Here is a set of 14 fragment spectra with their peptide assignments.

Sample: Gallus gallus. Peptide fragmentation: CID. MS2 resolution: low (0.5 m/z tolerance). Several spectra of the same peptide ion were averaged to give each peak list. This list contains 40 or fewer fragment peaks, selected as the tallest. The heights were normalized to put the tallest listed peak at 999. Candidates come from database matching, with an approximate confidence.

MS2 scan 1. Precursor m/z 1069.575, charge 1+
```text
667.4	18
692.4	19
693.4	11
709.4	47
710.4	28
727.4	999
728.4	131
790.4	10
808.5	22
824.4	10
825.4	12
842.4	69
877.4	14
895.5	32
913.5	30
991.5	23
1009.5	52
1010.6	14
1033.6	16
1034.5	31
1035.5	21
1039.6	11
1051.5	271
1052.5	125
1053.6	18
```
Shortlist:
  KVDHQSLSR	99%
Modified residues: none; Chemical formula: C44H76N16O15; Cleavages seen: 2 of 8
What each peak is: 727.4 y6, 728.4 y6 13C, 842.4 y7, 1051.5 precursor-H2O

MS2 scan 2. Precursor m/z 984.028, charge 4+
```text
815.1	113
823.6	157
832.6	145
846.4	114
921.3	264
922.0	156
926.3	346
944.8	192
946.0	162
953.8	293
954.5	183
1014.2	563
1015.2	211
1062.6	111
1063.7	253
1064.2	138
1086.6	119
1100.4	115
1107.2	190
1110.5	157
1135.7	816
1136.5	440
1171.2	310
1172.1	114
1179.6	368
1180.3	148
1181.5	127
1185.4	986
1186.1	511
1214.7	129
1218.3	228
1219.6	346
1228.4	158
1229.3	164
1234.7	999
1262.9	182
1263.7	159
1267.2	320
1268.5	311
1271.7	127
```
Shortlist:
  TMFPSAIISKLMANSAGSVADLVEVGIRVEGLADVIMK	99%
Modified residues: none; Chemical formula: C173H294N44O53S3; Cleavages seen: 13 of 37
What each peak is: 815.1 y15^2, 832.6 b16^2, 846.4 y8, 1014.2 y19^2, 1063.7 y20^2, 1107.2 y21^2, 1135.7 y22^2, 1171.2 y23^2, 1185.4 y35^3, 1214.7 y24^2, 1219.6 b36^3, 1234.7 y36^3, 1267.2 b25^2, 1271.7 y25^2

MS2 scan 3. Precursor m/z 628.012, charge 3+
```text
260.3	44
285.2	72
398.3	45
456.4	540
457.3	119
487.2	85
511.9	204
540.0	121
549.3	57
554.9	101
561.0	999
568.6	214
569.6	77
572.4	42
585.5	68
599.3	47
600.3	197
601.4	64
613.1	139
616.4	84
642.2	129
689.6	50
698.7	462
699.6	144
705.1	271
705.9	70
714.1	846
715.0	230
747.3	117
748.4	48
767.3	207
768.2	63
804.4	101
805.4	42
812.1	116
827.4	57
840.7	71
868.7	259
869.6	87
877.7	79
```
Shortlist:
  SDFHLFGPPGKKDPVLK	99%
Modified residues: none; Chemical formula: C89H136N22O23; Cleavages seen: 9 of 16
What each peak is: 260.3 y2, 456.4 y4, 457.3 y4 13C, 487.2 b4, 511.9 y14^3, 540.0 y10^2, 561.0 y15^3, 568.6 y11^2, 572.4 a5, 600.3 b5, 601.4 b5 13C, 642.2 y12^2, 689.6 y13-H2O^2, 698.7 y13^2, 705.1 b13-H2O^2, 714.1 b13^2, 747.3 b6, 748.4 b6 13C, 767.3 y14^2, 804.4 b7, 805.4 b7 13C, 812.1 b15^2, 840.7 y15^2, 868.7 b16^2

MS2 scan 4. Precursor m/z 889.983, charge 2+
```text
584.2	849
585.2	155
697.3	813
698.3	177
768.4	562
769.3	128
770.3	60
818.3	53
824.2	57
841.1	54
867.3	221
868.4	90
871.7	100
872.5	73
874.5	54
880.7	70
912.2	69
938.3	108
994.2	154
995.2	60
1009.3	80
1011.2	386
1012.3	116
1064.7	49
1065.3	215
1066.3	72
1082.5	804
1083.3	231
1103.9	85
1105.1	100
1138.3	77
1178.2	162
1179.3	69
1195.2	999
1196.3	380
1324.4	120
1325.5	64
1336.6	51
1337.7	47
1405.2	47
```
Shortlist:
  NLNIWEAAVALPLAFH	99%
Modified residues: none; Chemical formula: C85H127N21O21; Cleavages seen: 8 of 15
What each peak is: 584.2 y5, 585.2 y5 13C, 697.3 y6, 698.3 y6 13C, 768.4 y7, 769.3 y7 13C, 824.2 b7-NH3, 841.1 b7, 867.3 y8, 868.4 y8 13C, 880.7 precursor-H2O^2, 912.2 b8, 938.3 y9, 994.2 b9-NH3, 995.2 b9-NH3 13C, 1009.3 y10, 1011.2 b9, 1012.3 b9 13C, 1065.3 b10-NH3, 1066.3 b10-NH3 13C, 1082.5 b10, 1083.3 b10 13C, 1138.3 y11, 1195.2 b11, 1196.3 b11 13C, 1324.4 y12, 1325.5 y12 13C

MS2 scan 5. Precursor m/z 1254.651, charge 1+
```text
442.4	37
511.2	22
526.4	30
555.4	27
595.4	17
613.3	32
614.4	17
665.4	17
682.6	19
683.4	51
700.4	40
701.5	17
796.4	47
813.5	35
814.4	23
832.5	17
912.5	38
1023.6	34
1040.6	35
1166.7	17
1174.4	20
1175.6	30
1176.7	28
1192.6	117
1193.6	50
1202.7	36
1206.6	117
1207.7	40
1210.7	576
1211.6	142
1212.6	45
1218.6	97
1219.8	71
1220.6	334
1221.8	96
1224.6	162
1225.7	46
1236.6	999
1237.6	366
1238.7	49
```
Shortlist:
  ITQVISSCFTR	99%
Modified residues: none; Chemical formula: C54H91N15O17S; Cleavages seen: 4 of 10
What each peak is: 555.4 b5, 700.4 y6, 813.5 y7, 814.4 y7 13C, 912.5 y8, 1040.6 y9, 1236.6 precursor-H2O

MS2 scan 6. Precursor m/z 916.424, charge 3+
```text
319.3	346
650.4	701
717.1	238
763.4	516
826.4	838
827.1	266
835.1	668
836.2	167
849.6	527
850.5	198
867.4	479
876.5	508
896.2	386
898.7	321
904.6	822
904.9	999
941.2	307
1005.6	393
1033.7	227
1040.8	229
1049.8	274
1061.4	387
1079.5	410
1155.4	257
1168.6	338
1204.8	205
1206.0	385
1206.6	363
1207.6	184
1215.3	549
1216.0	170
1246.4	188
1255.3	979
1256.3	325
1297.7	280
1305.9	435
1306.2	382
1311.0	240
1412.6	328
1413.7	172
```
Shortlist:
  HTTVNENAPDQKDEYELLCLDGSR	99%
Modified residues: none; Chemical formula: C114H179N33O44S; Cleavages seen: 15 of 23
What each peak is: 319.3 y3, 650.4 y6, 717.1 b13-H2O^2, 763.4 y7, 835.1 y14^2, 867.4 b8, 876.5 y8, 941.2 y16^2, 1005.6 y9, 1033.7 y18^2, 1040.8 b18-H2O^2, 1049.8 b18^2, 1079.5 b10, 1155.4 y20^2, 1168.6 y10, 1204.8 y21^2, 1215.3 b21^2, 1255.3 y22^2, 1297.7 y11, 1305.9 y23^2, 1412.6 y12, 1413.7 y12 13C

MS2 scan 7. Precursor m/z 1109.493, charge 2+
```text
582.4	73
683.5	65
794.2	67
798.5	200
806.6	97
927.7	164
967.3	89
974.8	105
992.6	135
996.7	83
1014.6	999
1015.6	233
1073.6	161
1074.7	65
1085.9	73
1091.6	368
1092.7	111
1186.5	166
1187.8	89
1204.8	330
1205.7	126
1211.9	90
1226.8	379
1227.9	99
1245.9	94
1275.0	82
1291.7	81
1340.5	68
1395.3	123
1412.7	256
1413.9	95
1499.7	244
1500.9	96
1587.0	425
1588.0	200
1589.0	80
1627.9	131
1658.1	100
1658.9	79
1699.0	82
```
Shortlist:
  DAVSFAQSWVISEDTCTGACK	99%
Modified residues: none; Chemical formula: C94H144N24O34S2; Cleavages seen: 12 of 20
What each peak is: 582.4 y6, 683.5 y7, 798.5 y8, 806.6 b8, 927.7 y9, 967.3 y18^2, 974.8 b9-H2O, 992.6 b9, 996.7 y10-H2O, 1014.6 y10, 1015.6 y10 13C, 1073.6 b10-H2O, 1091.6 b10, 1092.7 b10 13C, 1187.8 b11-NH3, 1204.8 b11, 1205.7 b11 13C, 1226.8 y12, 1227.9 y12 13C, 1291.7 b12, 1412.7 y13, 1499.7 y14, 1627.9 y15, 1699.0 y16

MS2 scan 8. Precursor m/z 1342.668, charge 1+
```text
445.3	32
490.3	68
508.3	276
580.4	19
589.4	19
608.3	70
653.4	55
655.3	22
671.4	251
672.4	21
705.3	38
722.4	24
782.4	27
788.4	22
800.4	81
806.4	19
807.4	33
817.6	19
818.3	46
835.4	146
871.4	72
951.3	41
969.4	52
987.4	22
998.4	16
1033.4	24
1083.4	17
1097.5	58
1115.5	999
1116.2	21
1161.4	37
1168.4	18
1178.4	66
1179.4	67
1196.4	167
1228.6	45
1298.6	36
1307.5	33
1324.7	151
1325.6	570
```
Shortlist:
  NIPFAEYPTYK	99%
Modified residues: none; Chemical formula: C65H91N13O18; Cleavages seen: 7 of 10
What each peak is: 508.3 y4, 671.4 y5, 672.4 y5 13C, 800.4 y6, 835.4 b7, 871.4 y7, 1115.5 y9, 1196.4 b10, 1228.6 y10, 1324.7 precursor-H2O, 1325.6 precursor-NH3

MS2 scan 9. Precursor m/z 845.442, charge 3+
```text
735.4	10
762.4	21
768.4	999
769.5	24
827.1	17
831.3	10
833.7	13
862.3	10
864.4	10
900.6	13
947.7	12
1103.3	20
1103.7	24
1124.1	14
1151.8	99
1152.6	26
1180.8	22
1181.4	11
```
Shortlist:
  MTPPLTGDFRLSQLLESTMQIR	90%
Modified residues: none; Chemical formula: C110H184N30O34S2; Cleavages seen: 3 of 21
What each peak is: 768.4 y20^3, 1103.3 y19^2, 1151.8 y20^2, 1180.8 b21^2

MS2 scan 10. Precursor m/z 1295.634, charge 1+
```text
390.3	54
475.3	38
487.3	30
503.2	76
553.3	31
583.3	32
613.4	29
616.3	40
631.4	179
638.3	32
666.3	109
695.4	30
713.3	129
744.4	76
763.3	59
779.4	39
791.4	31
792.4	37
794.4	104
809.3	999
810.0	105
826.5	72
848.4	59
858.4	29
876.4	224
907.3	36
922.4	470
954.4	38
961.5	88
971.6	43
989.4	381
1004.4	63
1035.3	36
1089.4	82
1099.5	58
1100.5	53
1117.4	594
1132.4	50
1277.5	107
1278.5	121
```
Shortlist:
  YPILPEYLQC[+57.0215]	99%
Modified residues: carbamidomethylation on C10; Chemical formula: C61H90N12O17S; Cleavages seen: 6 of 9
What each peak is: 695.4 b6-H2O, 713.3 b6, 809.3 y6, 858.4 b7-H2O, 876.4 b7, 922.4 y7, 961.5 a8, 989.4 b8, 1089.4 a9, 1099.5 b9-H2O, 1117.4 b9, 1277.5 precursor-H2O, 1278.5 precursor-NH3

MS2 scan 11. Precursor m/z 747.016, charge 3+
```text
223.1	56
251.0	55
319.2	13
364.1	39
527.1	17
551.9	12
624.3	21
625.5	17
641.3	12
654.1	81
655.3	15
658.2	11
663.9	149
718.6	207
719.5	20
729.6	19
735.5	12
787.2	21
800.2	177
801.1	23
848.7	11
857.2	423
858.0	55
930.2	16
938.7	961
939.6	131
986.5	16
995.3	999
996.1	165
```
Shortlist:
  SYLYNYEGSM[+15.9949]LNGLQDRSL	90%
Modified residues: oxidation on M10; Chemical formula: C97H147N25O34S; Cleavages seen: 6 of 18
What each peak is: 223.1 a2, 251.0 b2, 364.1 b3, 624.3 b5-NH3, 654.1 y12^2, 718.6 y13^2, 787.2 b6-NH3, 800.2 y14^2, 857.2 y15^2, 938.7 y16^2, 995.3 y17^2

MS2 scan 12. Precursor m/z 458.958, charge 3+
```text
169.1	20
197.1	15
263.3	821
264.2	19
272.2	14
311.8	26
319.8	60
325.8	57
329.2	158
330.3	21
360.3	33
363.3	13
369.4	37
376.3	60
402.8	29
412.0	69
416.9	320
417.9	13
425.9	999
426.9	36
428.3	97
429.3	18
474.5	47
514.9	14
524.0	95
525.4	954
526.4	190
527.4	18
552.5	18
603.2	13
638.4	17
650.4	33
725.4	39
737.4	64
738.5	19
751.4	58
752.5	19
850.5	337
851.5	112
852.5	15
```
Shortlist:
  AVRLPLSLPVGPR	99%
Modified residues: none; Chemical formula: C63H111N19O15; Cleavages seen: 5 of 12
What each peak is: 263.3 y5^2, 319.8 y6^2, 325.8 b6^2, 329.2 y3, 360.3 b7-H2O^2, 369.4 b7^2, 416.9 b8-H2O^2, 425.9 b8^2, 428.3 y4, 429.3 y4 13C, 474.5 b9^2, 524.0 b10^2, 638.4 y6, 650.4 b6, 725.4 y7, 737.4 b7, 738.5 b7 13C, 850.5 b8, 851.5 b8 13C

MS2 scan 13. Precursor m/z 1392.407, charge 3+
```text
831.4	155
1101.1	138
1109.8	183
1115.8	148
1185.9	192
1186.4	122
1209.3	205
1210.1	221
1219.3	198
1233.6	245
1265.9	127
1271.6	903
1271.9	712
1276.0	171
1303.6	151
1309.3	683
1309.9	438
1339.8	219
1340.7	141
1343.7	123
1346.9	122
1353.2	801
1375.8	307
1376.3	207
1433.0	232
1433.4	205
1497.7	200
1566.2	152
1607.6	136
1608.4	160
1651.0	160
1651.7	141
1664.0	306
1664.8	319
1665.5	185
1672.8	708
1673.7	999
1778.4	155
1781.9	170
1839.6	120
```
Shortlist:
  IRNDDLNYIQTLLTVSLTLHLLQADEHTLPIAADLMT	90%
Modified residues: none; Chemical formula: C185H304N48O59S; Cleavages seen: 12 of 36
What each peak is: 831.4 y8, 1115.8 b29^3, 1185.9 b31^3, 1219.3 b21^2, 1271.6 b34^3, 1276.0 b22^2, 1309.3 b35^3, 1339.8 b23^2, 1346.9 b11 or b36-H2O^3, 1353.2 b36^3, 1433.0 b25^2, 1497.7 y14, 1566.2 b27^2, 1607.6 b28-H2O^2 or y15-H2O, 1664.0 b29-H2O^2, 1672.8 b29^2, 1673.7 b14, 1778.4 b31^2, 1781.9 y32^2

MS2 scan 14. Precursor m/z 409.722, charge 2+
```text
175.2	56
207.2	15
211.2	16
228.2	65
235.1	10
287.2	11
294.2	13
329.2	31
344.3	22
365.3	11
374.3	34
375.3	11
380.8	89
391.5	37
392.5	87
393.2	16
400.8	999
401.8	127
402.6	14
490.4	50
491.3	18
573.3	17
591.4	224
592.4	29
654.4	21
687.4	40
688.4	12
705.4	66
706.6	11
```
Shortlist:
  LNTDSLR	99%
Modified residues: none; Chemical formula: C33H59N11O13; Cleavages seen: 4 of 6
What each peak is: 175.2 y1, 228.2 b2, 329.2 b3, 344.3 y6-H2O^2, 400.8 precursor-H2O^2, 490.4 y4, 491.3 y4 13C, 591.4 y5, 592.4 y5 13C, 687.4 y6-H2O, 705.4 y6, 706.6 y6 13C